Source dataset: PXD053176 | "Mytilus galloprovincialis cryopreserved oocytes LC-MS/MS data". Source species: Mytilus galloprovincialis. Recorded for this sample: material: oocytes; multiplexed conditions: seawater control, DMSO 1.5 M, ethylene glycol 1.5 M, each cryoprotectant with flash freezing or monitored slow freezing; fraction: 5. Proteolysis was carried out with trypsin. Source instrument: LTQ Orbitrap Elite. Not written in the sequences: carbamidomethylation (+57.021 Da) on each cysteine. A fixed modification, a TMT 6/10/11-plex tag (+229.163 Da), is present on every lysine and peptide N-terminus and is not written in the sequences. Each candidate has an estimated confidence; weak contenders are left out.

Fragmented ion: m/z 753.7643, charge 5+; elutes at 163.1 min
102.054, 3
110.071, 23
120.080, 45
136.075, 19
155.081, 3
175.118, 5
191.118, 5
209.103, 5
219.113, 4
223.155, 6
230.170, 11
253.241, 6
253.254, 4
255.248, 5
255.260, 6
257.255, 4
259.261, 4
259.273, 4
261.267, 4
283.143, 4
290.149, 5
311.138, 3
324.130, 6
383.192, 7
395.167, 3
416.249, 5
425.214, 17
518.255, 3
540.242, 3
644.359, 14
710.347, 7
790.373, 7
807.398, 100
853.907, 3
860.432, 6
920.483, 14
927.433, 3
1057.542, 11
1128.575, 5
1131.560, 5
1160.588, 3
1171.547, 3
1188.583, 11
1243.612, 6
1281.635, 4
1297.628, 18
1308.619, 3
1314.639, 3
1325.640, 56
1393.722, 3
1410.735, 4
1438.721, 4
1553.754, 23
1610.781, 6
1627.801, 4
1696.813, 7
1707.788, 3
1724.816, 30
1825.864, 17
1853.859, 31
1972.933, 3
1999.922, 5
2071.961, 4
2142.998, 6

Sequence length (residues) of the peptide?
31 residues in total.

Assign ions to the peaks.
  175.118 y1 +R
  425.214 y3 +YS
  540.242 y4 +D
  710.347 y6 +GL
  807.398 y7 +P
  920.483 y8 +I
  1057.542 y9 +H
  1128.575 y10 +A
  416.249 b1 +W
  644.359 b3 +ID
  860.432 b5 +TD
  1131.560 b7 +RD
  1188.583 b8 +G
  1325.640 b9 +H
  1438.721 b10 +I
  790.373 y7-NH3
  1171.547 b8-NH3
  1308.619 b9-NH3
  853.907 b13-NH3++
  1160.588 a8
  1410.735 a10
  155.081 int PG
  191.118 int FA-CO
  209.103 int AH
  219.113 int FA
  283.143 int FY-CO
  290.149 int FAA
  311.138 int FY
  383.192 int PGLD
  102.054 E immonium
  110.071 H immonium
  120.080 F immonium
  136.075 Y immonium
  230.170 tag ion

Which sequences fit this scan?
#1 WIDTDRDGHINGNEFAAFYANAHIPGLDYSR	high

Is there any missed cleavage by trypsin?
1 in total, after R6.

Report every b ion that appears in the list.
b1, b3, b5, b7, b8, b9 and b10.